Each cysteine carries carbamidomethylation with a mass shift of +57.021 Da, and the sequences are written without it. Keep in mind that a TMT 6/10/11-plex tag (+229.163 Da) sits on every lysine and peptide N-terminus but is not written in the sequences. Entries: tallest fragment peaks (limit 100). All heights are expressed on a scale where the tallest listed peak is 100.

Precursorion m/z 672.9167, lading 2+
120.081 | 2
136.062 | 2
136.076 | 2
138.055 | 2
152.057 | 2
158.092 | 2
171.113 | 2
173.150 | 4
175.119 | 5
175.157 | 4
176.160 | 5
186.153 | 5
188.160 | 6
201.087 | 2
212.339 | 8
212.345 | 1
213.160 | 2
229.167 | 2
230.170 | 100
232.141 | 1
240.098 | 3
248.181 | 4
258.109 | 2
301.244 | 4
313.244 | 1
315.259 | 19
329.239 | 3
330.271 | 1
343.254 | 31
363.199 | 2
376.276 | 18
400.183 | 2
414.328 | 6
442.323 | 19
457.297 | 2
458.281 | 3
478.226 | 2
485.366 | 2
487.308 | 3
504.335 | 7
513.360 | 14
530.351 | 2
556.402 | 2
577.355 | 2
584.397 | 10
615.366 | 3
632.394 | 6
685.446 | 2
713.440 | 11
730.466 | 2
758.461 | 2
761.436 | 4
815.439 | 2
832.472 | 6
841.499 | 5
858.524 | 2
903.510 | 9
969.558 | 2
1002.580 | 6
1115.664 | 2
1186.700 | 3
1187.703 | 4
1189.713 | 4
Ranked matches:
1) LVAAEQQK (0.99)
PTMs: only the fixed ones
Elemental formula: C54[13C]8H107N13[15N]2O17
Theoretical neutral mass: 1343.8178 Da
Precursor error: +0.7 ppm
Share of listed intensity explained: 75%
Bond coverage: 7 of 7
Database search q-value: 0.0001
Protein match: Mitochondrial import inner membrane translocase subunit Tim8 B (Timm8b, P62077)
Position in protein: 15-22
Measured neutral mass: 1343.819 Da
Fragment ions: {"230.170": "intact tag", "343.254": "b1+", "442.323": "b2+", "315.259": "a1+", "376.276": "y1+", "513.360": "b3+", "713.440": "b5+", "584.397": "b4+", "903.510": "y6+", "504.335": "y2+", "632.394": "y3+", "832.472": "y5+", "1002.580": "y7+", "414.328": "a2+", "841.499": "b6+", "761.436": "y4+", "615.366": "y3-NH3+", "487.308": "y2-NH3+", "240.098": "int EQ-H2O", "201.087": "int AE", "969.558": "b7+", "685.446": "a5+", "815.439": "y5-NH3+", "400.183": "int AAEQ", "258.109": "int EQ", "485.366": "a3+", "556.402": "a4+", "171.113": "int VA"}

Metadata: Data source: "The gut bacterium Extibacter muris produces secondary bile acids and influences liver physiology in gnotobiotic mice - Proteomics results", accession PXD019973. organism=Mus musculus. The sample: material: liver. Digestion enzyme: trypsin. MS used: Q Exactive HF.